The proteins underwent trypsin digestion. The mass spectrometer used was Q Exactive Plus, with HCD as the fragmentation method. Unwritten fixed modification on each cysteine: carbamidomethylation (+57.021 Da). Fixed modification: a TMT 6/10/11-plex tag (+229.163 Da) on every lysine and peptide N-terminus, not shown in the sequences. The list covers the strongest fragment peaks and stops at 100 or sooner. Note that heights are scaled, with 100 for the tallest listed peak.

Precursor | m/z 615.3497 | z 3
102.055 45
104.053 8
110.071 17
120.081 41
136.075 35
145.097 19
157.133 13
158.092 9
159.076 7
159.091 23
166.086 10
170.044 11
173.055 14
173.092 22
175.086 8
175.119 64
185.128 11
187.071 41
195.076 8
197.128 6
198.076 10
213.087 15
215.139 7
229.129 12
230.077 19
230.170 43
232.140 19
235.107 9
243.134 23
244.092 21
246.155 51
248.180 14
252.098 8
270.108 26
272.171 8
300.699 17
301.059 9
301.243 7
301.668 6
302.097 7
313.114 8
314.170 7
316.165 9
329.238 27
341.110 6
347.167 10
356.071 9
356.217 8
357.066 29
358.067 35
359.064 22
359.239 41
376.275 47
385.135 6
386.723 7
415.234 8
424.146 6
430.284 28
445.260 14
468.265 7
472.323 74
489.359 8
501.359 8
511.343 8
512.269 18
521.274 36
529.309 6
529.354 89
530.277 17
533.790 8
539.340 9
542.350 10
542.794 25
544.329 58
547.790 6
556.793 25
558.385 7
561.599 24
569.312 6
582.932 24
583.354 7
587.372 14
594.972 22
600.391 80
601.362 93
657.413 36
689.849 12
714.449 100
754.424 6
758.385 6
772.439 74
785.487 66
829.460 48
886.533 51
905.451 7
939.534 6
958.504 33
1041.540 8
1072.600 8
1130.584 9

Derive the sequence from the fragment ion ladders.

The precursor sits at m/z 615.3497 with charge 3+, so the neutral mass is 1843.027 Da.

In the y series, reading runs from the C-terminus and begins at water plus a proton (19.018):
y1 175.119: +156.101 = R
y2 246.155: +71.036 = A
y3 359.239: +113.084 = L/I
y4 472.323: +113.084 = L/I
y5 601.362: +129.039 = E
y6 714.449: +113.087 = L/I
y7 785.487: +71.038 = A
y8 886.533: +101.046 = T
y 1072.600: +186.067 = a gap that could be W, or A + D, or E + G
Remainder from the last y ion to MH+: 771.43 = a gap (residues unknown)

For the b series, read from the N-terminus and start from a proton (1.007):
b1 329.238: +328.231 = V with the terminal +229.16
b2 430.284: +101.046 = T
b3 529.354: +99.070 = V
b4 600.391: +71.037 = A
b5 657.413: +57.022 = G
b6 772.439: +115.026 = D
b7 829.460: +57.021 = G
b8 958.504: +129.044 = E
b10 1130.584: +172.080 = a gap that could be A + T

Peptide match VTVAGDGETALELLAR; calc. mass 1843.025 Da. These steps cannot tell L from I.

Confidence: very high
Peak annotations: 714.449 y6; 601.362 y5; 529.354 b3; 600.391 b4; 472.323 y4; 772.439 b6; 785.487 y7; 175.119 y1; 246.155 y2; 886.533 y8; 829.460 b7; 102.055 imm E; 230.170 intact tag; 187.071 int(GE); 359.239 y3; 657.413 b5; 958.504 b8; 430.284 b2; 329.238 b1; 243.134 int(LE); 173.092 int(TA); 244.092 int(AGD); 145.097 int(TA-CO); 230.077 int(GDG); 173.055 int(GD); 157.133 int(AL-CO); 229.129 y2-NH3; 185.128 int(AL); 158.092 y1-NH3; 1130.584 b10; 511.343 b3-H2O; 1041.540 b9-H2O; 356.217 int(LEL); 501.359 a3; 1072.600 y10; 301.243 a1; 302.097 int(DGE); 159.076 int(GE-CO); 583.354 y5-H2O; 215.139 int(LE-CO); 314.170 int(ALE); 754.424 b6-H2O